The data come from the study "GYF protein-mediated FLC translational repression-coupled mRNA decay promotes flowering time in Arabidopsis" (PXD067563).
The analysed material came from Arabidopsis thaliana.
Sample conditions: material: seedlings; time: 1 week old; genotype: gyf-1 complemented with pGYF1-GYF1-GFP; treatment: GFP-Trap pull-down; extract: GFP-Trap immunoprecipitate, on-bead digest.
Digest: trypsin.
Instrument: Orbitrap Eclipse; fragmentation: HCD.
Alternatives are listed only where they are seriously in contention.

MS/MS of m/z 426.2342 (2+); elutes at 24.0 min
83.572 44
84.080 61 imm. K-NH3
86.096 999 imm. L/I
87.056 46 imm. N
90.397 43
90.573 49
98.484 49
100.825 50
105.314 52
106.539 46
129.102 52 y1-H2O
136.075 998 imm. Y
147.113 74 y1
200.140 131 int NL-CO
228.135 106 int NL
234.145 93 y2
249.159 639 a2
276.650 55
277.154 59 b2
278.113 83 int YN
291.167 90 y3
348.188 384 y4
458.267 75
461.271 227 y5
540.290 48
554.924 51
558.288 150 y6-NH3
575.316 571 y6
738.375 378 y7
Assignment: LYNLGGSK
Estimated probability: 0.99
Elemental formula: C38H62N10O12
Calculated monoisotopic mass: 850.4549 Da
Mass error: -1.2 ppm
Matched intensity: 90%
Cleavages seen: 7 of 7
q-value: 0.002
Protein: Keratin, type II cytoskeletal 5 (KRT5, P13647)
Organism: Homo sapiens